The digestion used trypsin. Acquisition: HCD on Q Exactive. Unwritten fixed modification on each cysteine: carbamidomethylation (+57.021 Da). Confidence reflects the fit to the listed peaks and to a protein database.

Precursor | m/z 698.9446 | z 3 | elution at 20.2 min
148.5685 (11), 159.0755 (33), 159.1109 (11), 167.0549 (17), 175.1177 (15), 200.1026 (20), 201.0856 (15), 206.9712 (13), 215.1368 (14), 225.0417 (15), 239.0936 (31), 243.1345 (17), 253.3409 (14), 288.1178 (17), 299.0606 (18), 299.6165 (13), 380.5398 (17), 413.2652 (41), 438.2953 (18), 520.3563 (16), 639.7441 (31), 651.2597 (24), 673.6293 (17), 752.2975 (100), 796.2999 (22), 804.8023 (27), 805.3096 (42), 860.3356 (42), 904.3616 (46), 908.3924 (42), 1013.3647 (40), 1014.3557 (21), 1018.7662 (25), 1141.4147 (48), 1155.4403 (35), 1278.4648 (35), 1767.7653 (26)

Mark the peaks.
- 159.0755: b2
- 175.1177: y1
- 200.1026: internal AQ
- 201.0856: internal AE
- 288.1178: b3
- 639.7441: y9++
- 752.2975: b13++
- 796.2999: y12-NH3++
- 804.8023: y12++
- 805.3096: y12++ 13C
- 860.3356: y13-NH3++
- 904.3616: y14++
- 1013.3647: y7
- 1141.4147: y8
- 1278.4648: y9

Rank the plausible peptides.
1) SAEAQAMQHQCTCCQER [0.99]

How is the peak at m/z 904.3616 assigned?
mz=904.3616; ion=y14++; description=the last 14 residues (AQAMQHQCTCCQER), charge 2+

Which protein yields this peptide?
Mucin-5B (MUC5B, Q9HC84), residues 5692 to 5708.

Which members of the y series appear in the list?
y1, y7, y8, y9, y12 and y14.